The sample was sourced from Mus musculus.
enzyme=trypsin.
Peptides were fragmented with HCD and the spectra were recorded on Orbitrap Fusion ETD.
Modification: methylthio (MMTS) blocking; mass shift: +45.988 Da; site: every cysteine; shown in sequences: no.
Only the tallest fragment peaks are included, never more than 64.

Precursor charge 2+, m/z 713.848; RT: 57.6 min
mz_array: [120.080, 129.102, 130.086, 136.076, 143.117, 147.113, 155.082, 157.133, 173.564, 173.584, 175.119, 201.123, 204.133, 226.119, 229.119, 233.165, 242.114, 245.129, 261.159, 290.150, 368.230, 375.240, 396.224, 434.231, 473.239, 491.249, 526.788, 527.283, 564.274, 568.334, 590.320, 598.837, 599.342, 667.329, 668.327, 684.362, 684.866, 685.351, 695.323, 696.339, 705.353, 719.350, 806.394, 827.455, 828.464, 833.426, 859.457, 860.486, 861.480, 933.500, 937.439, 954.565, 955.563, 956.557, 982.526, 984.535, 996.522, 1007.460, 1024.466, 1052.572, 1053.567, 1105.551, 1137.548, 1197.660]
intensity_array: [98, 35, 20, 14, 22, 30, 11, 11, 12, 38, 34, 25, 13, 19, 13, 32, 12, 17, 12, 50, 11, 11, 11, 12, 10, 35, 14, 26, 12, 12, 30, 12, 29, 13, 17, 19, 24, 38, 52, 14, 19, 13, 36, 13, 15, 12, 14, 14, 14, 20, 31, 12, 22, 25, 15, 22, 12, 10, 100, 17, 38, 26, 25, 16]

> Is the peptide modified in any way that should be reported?
The answer is no.

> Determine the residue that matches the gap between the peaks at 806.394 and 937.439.
Subtraction gives 131.045, which matches the residue mass of methionine (M) (131.040).

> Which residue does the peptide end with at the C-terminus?
Lysine, written K.

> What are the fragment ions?
120.080 immonium F, 129.102 y_1-H2O, 130.086 y_1-NH3, 147.113 y_1, 204.133 y_2, 290.150 b_3, 434.231 y_4, 473.239 y_5-H2O, 491.249 y_5, 590.320 y_6, 705.353 y_7, 806.394 y_8, 937.439 y_9, 1024.466 y_10, 1137.548 y_11

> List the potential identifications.
AAFLSMTDVGTEGK
Conf.: confident, 99%
Next best: nothing close

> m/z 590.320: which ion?
What appears at m/z 590.320 is y_6, namely the last 6 residues (VGTEGK), charge 1+.

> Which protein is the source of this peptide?
Pulmonary surfactant-associated protein D (Sftpd, P50404), residues 309 to 322.

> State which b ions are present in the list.
b3.

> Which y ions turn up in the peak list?
y1, y2, y4, y5, y6, y7, y8, y9, y10 and y11.